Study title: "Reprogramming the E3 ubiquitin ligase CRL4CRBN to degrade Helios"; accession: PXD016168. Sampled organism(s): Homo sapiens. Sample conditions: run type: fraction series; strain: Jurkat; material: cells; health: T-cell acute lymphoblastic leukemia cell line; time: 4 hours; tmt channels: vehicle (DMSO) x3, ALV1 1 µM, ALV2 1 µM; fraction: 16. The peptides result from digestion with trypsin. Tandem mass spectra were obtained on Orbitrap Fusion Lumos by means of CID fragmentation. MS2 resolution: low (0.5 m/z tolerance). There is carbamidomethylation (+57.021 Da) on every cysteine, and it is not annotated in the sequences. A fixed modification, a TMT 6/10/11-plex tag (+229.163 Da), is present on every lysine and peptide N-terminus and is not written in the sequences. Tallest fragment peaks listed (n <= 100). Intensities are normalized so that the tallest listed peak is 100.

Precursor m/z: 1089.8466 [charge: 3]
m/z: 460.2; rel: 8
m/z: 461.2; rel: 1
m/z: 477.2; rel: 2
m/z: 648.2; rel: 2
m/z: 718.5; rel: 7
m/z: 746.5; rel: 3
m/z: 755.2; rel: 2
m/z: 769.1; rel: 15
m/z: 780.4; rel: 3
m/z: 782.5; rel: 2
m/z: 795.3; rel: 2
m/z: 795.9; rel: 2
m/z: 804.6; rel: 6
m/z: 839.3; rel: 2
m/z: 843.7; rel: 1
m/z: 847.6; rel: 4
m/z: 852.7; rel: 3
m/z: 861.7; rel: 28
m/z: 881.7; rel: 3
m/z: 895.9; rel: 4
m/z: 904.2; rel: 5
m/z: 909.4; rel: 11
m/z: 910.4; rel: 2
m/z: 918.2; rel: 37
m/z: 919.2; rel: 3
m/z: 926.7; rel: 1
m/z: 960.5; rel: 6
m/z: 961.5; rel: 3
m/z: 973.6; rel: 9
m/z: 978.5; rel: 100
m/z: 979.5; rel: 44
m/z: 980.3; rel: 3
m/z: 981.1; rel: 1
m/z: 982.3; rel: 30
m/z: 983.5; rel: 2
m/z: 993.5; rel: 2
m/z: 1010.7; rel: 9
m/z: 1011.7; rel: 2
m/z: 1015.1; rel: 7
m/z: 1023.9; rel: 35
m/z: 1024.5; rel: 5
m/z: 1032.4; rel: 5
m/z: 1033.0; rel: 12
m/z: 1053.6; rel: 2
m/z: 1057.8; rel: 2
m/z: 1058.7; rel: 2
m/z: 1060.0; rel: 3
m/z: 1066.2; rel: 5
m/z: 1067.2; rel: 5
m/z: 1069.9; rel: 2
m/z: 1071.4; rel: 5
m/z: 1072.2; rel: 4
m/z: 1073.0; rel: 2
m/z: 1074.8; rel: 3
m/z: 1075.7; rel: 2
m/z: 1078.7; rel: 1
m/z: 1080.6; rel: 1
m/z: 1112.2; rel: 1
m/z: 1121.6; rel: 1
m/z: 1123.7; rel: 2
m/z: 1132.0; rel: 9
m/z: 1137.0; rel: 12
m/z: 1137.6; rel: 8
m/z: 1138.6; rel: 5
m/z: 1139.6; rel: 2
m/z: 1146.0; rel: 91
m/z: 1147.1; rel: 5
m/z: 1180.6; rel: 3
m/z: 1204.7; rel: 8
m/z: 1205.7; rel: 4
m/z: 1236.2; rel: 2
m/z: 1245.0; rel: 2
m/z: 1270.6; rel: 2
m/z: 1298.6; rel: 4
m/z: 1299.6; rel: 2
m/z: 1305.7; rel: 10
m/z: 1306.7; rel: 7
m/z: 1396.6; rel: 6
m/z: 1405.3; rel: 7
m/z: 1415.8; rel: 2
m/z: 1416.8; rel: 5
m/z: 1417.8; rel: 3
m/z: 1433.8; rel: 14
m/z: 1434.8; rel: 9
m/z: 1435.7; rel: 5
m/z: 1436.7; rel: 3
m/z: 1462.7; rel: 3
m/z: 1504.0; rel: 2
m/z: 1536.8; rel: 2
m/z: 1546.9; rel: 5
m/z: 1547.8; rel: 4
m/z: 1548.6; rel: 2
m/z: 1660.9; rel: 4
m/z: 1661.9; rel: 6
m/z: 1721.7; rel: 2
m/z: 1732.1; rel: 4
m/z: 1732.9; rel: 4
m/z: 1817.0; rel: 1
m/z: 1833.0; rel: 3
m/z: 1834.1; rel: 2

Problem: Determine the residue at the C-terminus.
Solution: R, that is, arginine.

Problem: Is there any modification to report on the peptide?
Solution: No, nothing to report.

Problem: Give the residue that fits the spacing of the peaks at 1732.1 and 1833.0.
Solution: The spacing comes out at 100.9. That corresponds to threonine (T), residue mass 101.0.

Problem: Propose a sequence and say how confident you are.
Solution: DDGMNFTQCHTANIQTLIPTSSETNSR
Probability: 99%
Not ruled out: none

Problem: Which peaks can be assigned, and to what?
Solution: 477.2 y4; 718.5 b10++; 769.1 b11++; 780.4 y7; 804.6 b12++; 861.7 b13++; 909.4 b6; 910.4 b6 M+1; 918.2 b14++; 960.5 y9-H2O; 978.5 y9; 979.5 y9 M+1; 982.3 b15++; 993.5 b7-NH3; 1023.9 b16-H2O++ or b16-NH3++; 1137.0 b18-H2O++ or b18-NH3++; 1146.0 b18++; 1204.7 y11; 1205.7 y11 M+1; 1298.6 b9; 1299.6 b9 M+1; 1305.7 y12; 1306.7 y12 M+1; 1416.8 y13-NH3; 1417.8 y13-NH3 M+1; 1433.8 y13; 1434.8 y13 M+1; 1546.9 y14; 1547.8 y14 M+1; 1660.9 y15; 1732.1 y16; 1732.9 y16 M+1; 1833.0 y17; 1834.1 y17 M+1

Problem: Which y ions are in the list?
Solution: y4, y7, y9, y11, y12, y13, y14, y15, y16 and y17.